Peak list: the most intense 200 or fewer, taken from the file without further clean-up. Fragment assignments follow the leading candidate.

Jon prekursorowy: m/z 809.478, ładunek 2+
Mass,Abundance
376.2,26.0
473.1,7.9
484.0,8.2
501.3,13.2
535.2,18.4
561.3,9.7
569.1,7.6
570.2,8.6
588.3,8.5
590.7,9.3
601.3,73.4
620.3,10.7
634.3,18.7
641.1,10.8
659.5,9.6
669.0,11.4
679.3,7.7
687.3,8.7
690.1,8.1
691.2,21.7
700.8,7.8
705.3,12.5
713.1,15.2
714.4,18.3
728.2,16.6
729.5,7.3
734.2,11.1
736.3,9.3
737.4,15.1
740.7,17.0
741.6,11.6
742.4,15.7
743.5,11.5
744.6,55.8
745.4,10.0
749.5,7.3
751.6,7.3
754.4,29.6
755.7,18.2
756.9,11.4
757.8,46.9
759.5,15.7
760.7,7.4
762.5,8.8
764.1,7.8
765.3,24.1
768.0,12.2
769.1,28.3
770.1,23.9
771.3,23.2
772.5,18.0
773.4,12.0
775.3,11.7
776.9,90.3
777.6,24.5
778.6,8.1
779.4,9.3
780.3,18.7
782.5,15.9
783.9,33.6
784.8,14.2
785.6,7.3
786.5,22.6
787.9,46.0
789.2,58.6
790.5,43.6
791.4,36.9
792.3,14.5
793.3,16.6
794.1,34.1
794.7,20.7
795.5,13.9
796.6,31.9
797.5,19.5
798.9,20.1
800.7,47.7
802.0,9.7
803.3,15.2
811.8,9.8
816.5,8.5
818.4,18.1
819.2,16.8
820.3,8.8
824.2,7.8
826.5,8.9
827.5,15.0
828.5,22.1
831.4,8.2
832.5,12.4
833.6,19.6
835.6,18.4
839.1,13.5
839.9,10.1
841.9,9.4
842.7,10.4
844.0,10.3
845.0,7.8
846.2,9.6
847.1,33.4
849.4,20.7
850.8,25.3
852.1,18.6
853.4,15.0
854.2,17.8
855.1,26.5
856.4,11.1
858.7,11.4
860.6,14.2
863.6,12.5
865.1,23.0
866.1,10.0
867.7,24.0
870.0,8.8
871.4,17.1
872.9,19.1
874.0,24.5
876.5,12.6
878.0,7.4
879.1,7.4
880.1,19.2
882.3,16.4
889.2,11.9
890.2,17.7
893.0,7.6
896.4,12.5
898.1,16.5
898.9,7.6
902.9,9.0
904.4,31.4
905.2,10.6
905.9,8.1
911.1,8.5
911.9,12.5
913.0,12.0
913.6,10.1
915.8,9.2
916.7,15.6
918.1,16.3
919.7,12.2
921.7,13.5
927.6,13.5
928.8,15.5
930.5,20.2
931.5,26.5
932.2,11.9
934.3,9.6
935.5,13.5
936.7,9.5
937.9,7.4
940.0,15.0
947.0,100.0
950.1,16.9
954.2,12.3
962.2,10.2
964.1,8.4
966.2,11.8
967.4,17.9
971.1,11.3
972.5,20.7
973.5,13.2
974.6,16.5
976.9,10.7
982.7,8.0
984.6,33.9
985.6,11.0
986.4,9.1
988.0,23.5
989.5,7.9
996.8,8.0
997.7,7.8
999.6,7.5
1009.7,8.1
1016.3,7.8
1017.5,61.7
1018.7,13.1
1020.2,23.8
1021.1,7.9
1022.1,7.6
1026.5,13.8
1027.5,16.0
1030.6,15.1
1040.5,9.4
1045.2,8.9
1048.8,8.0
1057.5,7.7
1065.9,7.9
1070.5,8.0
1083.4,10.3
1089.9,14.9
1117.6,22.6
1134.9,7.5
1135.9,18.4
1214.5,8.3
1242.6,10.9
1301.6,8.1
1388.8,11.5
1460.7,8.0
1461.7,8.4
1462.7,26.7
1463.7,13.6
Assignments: 376.2 y1 +K[TMT6plex], 561.3 y3 +NA, 771.3 y5 +PL, 931.5 y6 +C[Carbamidomethyl], 1030.6 y7 +V, 1117.6 y8 +S, 1301.6 y10 +AL, 501.3 b3 +[TMT6plex]-SAL, 588.3 b4 +S, 687.3 b5 +V, 1057.5 b8 +C[Carbamidomethyl]PL, 1242.6 b10 +NA, 800.7 precursor-H2O++
Peptide: [TMT6plex]-SALSVC[Carbamidomethyl]PLNAK[TMT6plex]
Est. probability: 50%

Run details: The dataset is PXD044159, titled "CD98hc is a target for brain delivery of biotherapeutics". organism=Homo sapiens. The study engineers an Fc-based transport vehicle binding CD98hc (SLC3A2) to carry antibodies across the blood-brain barrier, and characterises its kinetics and biodistribution in knock-in mice and cynomolgus monkeys. These runs are TMT-multiplexed proteomics of isolated brain vessels (capillaries), likely used to profile membrane transporter targets such as CD98hc at the blood-brain barrier. The runs are two TMT sets, each split into 8 high-pH fractions. Enzyme: trypsin. Acquisition: CID on Orbitrap Fusion. Fragment tolerance: 0.5 m/z.